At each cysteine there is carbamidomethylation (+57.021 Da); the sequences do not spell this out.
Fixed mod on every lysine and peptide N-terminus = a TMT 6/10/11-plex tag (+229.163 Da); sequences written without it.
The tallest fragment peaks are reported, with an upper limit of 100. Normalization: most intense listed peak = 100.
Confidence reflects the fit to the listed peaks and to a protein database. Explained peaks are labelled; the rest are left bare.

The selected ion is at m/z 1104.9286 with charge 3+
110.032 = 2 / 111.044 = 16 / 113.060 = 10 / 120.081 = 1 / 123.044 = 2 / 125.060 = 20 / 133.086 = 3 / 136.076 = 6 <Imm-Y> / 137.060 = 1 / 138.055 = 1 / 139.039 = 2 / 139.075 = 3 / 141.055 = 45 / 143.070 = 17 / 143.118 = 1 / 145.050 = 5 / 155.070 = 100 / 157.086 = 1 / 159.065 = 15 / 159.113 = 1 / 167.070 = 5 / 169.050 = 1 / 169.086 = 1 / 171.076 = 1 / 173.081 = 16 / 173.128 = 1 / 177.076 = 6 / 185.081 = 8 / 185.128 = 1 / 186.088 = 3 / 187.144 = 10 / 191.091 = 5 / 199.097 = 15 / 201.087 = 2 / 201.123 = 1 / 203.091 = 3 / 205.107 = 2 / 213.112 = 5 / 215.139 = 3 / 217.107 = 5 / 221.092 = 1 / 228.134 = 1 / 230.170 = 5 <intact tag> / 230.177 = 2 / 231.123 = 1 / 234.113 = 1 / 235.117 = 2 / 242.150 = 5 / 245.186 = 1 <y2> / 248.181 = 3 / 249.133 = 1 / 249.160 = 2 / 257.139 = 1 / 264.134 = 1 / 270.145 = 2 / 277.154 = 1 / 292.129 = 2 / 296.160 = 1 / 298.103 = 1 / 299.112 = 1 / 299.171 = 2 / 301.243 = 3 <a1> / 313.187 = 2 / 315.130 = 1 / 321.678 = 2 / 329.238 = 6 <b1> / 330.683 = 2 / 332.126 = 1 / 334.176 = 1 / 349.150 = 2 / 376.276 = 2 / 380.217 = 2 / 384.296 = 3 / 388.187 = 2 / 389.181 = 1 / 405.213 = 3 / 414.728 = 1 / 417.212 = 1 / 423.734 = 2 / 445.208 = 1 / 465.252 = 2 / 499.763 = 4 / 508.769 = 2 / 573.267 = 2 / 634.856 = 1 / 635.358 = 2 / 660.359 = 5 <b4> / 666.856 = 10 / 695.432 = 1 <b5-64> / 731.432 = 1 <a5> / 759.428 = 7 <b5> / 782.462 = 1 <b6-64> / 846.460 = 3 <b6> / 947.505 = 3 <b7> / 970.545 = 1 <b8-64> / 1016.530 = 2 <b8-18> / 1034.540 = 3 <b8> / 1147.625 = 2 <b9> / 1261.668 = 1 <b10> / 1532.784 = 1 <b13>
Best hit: VPSM(+15.99)VSTSLNAEALQYLQGYLQAASVTLL (0.90)
PTMs: oxidation on M4 | Theoretical neutral mass: 3311.7526 Da

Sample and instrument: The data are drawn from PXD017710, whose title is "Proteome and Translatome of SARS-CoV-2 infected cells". The specimen is from Homo sapiens. Sample details: run type: fraction series; material: cells; fraction: 8. Digest: trypsin. MS2 spectra: HCD, acquired on Q Exactive HF.